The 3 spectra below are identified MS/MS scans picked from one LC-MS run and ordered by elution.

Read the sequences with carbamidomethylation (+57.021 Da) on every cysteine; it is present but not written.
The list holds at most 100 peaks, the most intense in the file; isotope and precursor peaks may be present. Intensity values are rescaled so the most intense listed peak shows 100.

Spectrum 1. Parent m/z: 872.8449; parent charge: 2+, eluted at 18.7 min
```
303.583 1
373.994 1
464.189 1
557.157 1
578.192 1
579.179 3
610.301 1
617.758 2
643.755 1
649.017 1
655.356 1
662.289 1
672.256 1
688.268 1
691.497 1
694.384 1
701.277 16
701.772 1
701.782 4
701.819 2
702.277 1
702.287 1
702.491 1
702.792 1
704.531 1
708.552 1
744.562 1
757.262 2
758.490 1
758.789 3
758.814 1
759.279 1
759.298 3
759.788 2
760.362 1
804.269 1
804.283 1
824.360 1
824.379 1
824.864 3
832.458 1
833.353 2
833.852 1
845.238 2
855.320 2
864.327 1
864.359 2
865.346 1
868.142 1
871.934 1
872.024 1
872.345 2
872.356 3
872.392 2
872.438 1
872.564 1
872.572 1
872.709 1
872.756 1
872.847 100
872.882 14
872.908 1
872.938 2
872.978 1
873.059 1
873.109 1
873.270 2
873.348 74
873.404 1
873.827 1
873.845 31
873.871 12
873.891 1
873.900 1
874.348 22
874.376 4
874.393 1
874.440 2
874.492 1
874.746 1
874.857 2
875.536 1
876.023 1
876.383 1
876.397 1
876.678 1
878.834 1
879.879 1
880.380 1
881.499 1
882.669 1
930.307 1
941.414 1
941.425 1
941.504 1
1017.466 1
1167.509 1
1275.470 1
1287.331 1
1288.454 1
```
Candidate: LDDPSCPRPECY[+79.9663]R
Match confidence: strong, 90%
Also possible: none
Assigned peaks:
- y5, 804.269
- y10(2+), 701.277
- y11(2+), 758.789
- b6, 688.268
- b8, 941.414
- b10, 1167.509
- prec-NH3(2+), 864.327
- prec(2+), 872.847
- y10(2+) iso1, 701.782
- y10(2+) iso2, 702.287
- y10(2+) iso3, 702.792
- y11(2+) iso1, 759.298

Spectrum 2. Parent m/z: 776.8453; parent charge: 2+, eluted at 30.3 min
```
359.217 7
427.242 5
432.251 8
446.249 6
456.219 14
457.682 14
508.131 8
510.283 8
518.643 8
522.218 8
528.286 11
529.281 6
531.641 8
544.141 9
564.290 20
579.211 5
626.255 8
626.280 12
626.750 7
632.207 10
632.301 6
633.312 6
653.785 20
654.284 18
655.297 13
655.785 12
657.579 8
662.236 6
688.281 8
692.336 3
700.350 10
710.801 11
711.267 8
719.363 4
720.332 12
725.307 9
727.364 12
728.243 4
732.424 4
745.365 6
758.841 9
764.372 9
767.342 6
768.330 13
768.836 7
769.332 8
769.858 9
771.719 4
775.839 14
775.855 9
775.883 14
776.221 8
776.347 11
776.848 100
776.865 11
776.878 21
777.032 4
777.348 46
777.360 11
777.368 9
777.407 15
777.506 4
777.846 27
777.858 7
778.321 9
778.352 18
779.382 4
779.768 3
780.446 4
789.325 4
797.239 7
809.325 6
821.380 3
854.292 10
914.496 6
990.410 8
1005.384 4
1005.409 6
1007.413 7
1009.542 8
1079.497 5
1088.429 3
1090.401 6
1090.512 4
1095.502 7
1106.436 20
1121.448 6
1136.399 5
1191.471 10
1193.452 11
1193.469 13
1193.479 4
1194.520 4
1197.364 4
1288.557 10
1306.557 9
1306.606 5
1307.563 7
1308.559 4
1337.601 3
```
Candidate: NEY[+79.9663]GPVLHMPTSK
Match confidence: strong, 90%
Also possible: none
Assigned peaks:
- y4, 432.251
- y6, 700.350
- y9, 1009.542
- y11(2+), 655.297
- b4, 544.141
- b8, 990.410
- b9, 1121.448
- prec-NH3(2+), 768.330
- prec(2+), 776.848
- prec-NH3(2+) iso1, 768.836
- prec-NH3(2+) iso2, 769.332

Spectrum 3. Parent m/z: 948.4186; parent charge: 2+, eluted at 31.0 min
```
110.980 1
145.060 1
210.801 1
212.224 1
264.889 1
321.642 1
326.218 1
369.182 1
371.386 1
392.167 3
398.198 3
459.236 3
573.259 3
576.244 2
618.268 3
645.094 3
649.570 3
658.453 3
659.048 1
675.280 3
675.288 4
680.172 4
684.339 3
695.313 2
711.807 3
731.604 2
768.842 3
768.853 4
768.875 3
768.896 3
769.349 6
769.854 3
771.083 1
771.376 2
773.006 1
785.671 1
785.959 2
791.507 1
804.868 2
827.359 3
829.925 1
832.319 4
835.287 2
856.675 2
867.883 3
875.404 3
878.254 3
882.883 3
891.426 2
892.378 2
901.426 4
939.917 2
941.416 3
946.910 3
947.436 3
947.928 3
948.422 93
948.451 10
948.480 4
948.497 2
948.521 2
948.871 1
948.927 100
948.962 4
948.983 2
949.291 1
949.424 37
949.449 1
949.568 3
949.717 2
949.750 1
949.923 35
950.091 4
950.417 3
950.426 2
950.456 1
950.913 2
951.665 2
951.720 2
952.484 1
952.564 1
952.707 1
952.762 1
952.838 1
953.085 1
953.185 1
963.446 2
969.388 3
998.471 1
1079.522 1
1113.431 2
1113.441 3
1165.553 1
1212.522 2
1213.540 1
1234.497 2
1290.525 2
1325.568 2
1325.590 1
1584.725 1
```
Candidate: IMDPNIVGSEHY[+79.9663]DVAR
Match confidence: strong, 90%
Also possible: none
Assigned peaks:
- y7, 969.388
- y9, 1113.441
- y10, 1212.522
- y11, 1325.590
- y13(2+), 768.842
- b6, 684.339
- y12-NH3(2+), 711.807
- y15-H2O(2+), 882.883
- prec-NH3(2+), 939.917
- prec(2+), 948.422

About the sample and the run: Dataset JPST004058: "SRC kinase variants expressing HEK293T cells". Sample: Homo sapiens. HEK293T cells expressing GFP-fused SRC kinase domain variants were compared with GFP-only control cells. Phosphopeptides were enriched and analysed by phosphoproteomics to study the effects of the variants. Recorded for this sample: strain: HEK293T; material: cell lysate; extract: TiO2 phosphopeptide enrichment. The digestion used trypsin.